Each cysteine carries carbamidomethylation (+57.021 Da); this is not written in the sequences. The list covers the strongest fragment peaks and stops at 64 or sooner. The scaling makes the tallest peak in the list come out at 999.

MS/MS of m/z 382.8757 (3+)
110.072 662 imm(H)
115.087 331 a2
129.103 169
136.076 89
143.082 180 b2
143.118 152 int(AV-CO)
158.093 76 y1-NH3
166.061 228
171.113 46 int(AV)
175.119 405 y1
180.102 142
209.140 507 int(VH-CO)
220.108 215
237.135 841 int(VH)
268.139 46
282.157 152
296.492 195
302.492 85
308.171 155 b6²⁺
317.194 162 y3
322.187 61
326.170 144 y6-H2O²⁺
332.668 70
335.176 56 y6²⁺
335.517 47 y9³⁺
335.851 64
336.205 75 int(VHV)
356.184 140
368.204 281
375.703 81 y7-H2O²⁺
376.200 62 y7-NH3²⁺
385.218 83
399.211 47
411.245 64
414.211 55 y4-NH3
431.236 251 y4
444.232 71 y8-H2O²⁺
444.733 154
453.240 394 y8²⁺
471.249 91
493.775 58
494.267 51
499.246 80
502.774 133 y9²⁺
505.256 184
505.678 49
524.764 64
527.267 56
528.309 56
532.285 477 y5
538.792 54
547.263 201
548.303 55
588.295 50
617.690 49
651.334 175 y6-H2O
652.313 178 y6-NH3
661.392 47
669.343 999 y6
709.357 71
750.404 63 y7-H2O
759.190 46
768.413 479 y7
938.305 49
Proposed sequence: AAVHVHTNAAR - 99%
Calculated mass: 1145.6054 Da; Precursor error: -0.1 ppm; Intensity explained: 67%; Backbone bonds with an ion: 8 of 10; Taxon: Homo sapiens; Stretches of unproven order: none

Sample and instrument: Biological source: Homo sapiens. These are HCD spectra.